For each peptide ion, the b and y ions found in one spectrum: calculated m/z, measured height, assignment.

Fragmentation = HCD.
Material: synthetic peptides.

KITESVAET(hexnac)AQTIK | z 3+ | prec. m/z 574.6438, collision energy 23
147.113 35 "y(1)"
242.186 46 "b(2)"
260.197 24 "y(2)"
343.234 15 "b(3)"
361.245 30 "y(3)"
365.211 10 "b(7)^2"
429.732 9 "b(8)^2"
472.277 43 "b(4)"
489.303 33 "y(4)"
559.309 40 "b(5)"
560.340 47 "y(5)"
658.377 100 "b(6)"
729.414 55 "b(7)"
858.457 39 "b(8)"

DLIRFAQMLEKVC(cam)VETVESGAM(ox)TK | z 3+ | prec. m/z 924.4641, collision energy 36
147.113 42 "y(1)"
229.118 26 "b(2)"
248.160 20 "y(2)"
395.196 16 "y(3)"
422.737 12 "b(7)^2"
466.233 12 "y(4)"
488.258 8 "b(8)^2"
498.303 16 "b(4)"
523.254 12 "y(5)"
610.286 26 "y(6)"
716.409 14 "b(6)"
722.903 100 "b(12)^2"
739.329 32 "y(7)"
777.879 10 "y(14)^2"
802.918 24 "b(13)^2"
844.468 48 "b(7)"
852.452 12 "b(14)^2"
916.974 14 "b(15)^2"
939.445 36 "y(9)"
975.508 52 "b(8)"
1068.488 40 "y(10)"
1088.592 62 "b(9)"
1167.556 20 "y(11)"
1217.635 80 "b(10)"
1327.587 34 "y(12)"
1345.730 18 "b(11)"

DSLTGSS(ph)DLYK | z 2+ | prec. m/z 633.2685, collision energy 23
147.113 20 "y(1)"
203.066 17 "b(2)"
310.176 12 "y(2)"
316.150 16 "b(3)"
417.198 32 "b(4)"
475.697 16 "y(8)^2"
532.239 48 "y(9)^2"
792.318 10 "y(6)"
849.339 55 "y(7)"
950.387 100 "y(8)"
1063.471 8 "y(9)"

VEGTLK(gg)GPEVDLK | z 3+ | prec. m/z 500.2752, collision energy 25
147.113 8 "y(1)"
229.118 58 "b(2)"
260.197 40 "y(2)"
286.140 4 "b(3)"
350.697 17 "y(6)^2"
371.708 5 "b(6)^2"
375.224 10 "y(3)"
379.208 8 "y(7)^2"
387.187 7 "b(4)"
400.219 3 "b(7)^2"
474.292 8 "y(4)"
500.271 68 "b(5)"
556.819 23 "y(9)^2"
603.335 7 "y(5)"
607.343 14 "y(10)^2"
620.314 4 "b(11)^2"
635.854 84 "y(11)^2"
700.388 81 "y(6)"
742.409 7 "b(6)"
757.409 100 "y(7)"
799.431 6 "b(7)"
896.484 4 "b(8)"
999.547 13 "y(8)"
1025.526 2 "b(9)"
1112.631 2 "y(9)"
1124.595 2 "b(10)"

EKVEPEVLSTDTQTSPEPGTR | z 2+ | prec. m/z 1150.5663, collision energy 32
175.119 9 "y(1)"
258.145 26 "b(2)"
276.167 3 "y(2)"
333.188 3 "y(3)"
357.213 54 "b(3)"
430.241 71 "y(4)"
486.256 55 "b(4)"
559.283 2 "y(5)"
583.309 6 "b(5)"
656.336 40 "y(6)"
712.351 6 "b(6)"
743.368 24 "y(7)"
811.420 13 "b(7)"
844.416 19 "y(8)"
907.942 18 "y(17)^2"
924.504 11 "b(8)"
972.474 12 "y(9)"
1011.536 2 "b(9)"
1073.522 44 "y(10)"
1086.045 6 "y(20)^2"
1188.549 24 "y(11)"
1227.610 7 "b(11)"
1289.597 27 "y(12)"
1376.629 77 "y(13)"
1489.713 66 "y(14)"
1557.764 3 "b(14)"
1588.781 19 "y(15)"
1644.796 3 "b(15)"
1717.824 7 "y(16)"
1814.877 100 "y(17)"
1870.892 4 "b(17)"
1943.919 14 "y(18)"

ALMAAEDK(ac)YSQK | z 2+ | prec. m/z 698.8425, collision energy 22
147.113 9 "y(1)"
185.128 30 "b(2)"
275.171 6 "y(2)"
316.169 38 "b(3)"
362.203 29 "y(3)"
387.206 30 "b(4)"
458.243 21 "b(5)"
505.743 5 "y(8)^2"
525.267 17 "y(4)"
541.262 8 "y(9)^2"
587.286 11 "b(6)"
606.782 100 "y(10)^2"
663.324 8 "y(11)^2"
695.372 11 "y(5)"
702.313 5 "b(7)"
810.399 31 "y(6)"
872.418 9 "b(8)"
939.442 54 "y(7)"
1010.479 73 "y(8)"
1035.482 14 "b(9)"
1081.516 65 "y(9)"
1122.514 3 "b(10)"
1212.557 30 "y(10)"
1250.572 4 "b(11)"

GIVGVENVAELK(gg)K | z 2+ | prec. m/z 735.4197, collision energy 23
147.113 17 "y(1)"
171.113 13 "b(2)"
270.181 16 "b(3)"
327.203 23 "b(4)"
389.251 16 "y(2)"
426.271 30 "b(5)"
502.335 15 "y(3)"
522.788 1 "y(8)^2"
555.314 13 "b(6)"
572.322 4 "y(9)^2"
600.833 40 "y(10)^2"
631.377 17 "y(4)"
650.367 100 "y(11)^2"
669.357 6 "b(7)"
702.414 48 "y(5)"
706.909 7 "y(12)^2"
768.425 17 "b(8)"
801.483 13 "y(6)"
839.462 9 "b(9)"
915.526 30 "y(7)"
968.505 7 "b(10)"
1044.568 62 "y(8)"
1081.589 7 "b(11)"
1143.637 10 "y(9)"
1200.658 40 "y(10)"
1299.727 7 "y(11)"
1323.727 14 "b(12)"

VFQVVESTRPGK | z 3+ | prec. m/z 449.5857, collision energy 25
147.113 3 "y(1)"
247.144 38 "b(2)"
301.187 13 "y(3)"
323.188 5 "y(6)^2"
375.203 25 "b(3)"
387.709 13 "y(7)^2"
437.243 36 "y(8)^2"
457.288 4 "y(4)"
474.271 7 "b(4)"
486.777 58 "y(9)^2"
550.807 100 "y(10)^2"
558.336 8 "y(5)"
573.340 1 "b(5)"
624.341 71 "y(11)^2"
645.368 32 "y(6)"
774.410 42 "y(7)"
873.479 36 "y(8)"
972.547 9 "y(9)"

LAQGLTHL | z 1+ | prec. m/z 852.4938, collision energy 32
185.128 4 "b(2)"
269.161 100 "y(2)"
313.187 7 "b(3)"
370.208 86 "y(3)"
483.293 17 "y(4)"
540.314 31 "y(5)"
584.340 10 "b(6)"
668.373 11 "y(6)"
721.399 31 "b(7)"
739.410 25 "y(7)"

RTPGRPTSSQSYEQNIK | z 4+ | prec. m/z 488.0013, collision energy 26
147.113 6 "y(1)"
260.197 3 "y(2)"
374.240 5 "y(3)"
383.720 2 "b(7)^2"
385.867 3 "b(11)^3"
397.706 9 "y(6)^2"
427.236 12 "b(8)^2"
441.222 3 "y(7)^2"
470.752 48 "b(9)^2"
483.236 1 "b(13)^3"
502.298 24 "y(4)"
534.781 80 "b(10)^2"
578.297 100 "b(11)^2"
631.341 74 "y(5)"
642.807 2 "y(11)^2"
659.829 17 "b(12)^2"
724.350 5 "b(13)^2"
788.379 2 "b(14)^2"
794.404 26 "y(6)"
845.401 2 "b(15)^2"
881.436 26 "y(7)"

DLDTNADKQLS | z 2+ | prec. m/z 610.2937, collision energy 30
106.050 18 "y(1)"
219.134 41 "y(2)"
229.118 91 "b(2)"
344.145 45 "b(3)"
347.193 5 "y(3)"
437.201 5 "b(8)^2"
445.193 20 "b(4)"
475.287 14 "y(4)"
501.230 9 "b(9)^2"
557.772 5 "b(10)^2"
559.236 5 "b(5)"
590.314 23 "y(5)"
630.273 18 "b(6)"
661.352 23 "y(6)"
745.300 14 "b(7)"
775.394 30 "y(7)"
873.395 23 "b(8)"
876.442 27 "y(8)"
991.469 41 "y(9)"
1001.453 100 "b(9)"
1114.537 7 "b(10)"

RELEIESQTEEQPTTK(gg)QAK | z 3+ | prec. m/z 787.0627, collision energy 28
147.113 5 "y(1)"
218.150 4 "y(2)"
346.208 4 "y(3)"
385.706 7 "b(6)^2"
429.222 4 "b(7)^2"
444.251 25 "y(7)^2"
508.280 3 "y(8)^2"
528.278 10 "b(4)"
543.775 10 "b(9)^2"
588.346 4 "y(4)"
608.296 5 "b(10)^2"
641.362 18 "b(5)"
672.818 5 "b(11)^2"
689.394 5 "y(5)"
736.847 4 "b(12)^2"
770.404 30 "b(6)"
790.442 9 "y(6)"
857.436 11 "b(7)"
887.495 100 "y(7)"
985.495 24 "b(8)"
1015.553 9 "y(8)"
1086.543 13 "b(9)"
1144.596 13 "y(9)"
1215.585 14 "b(10)"
1273.638 5 "y(10)"
1344.628 14 "b(11)"
1374.686 7 "y(11)"
1472.686 14 "b(12)"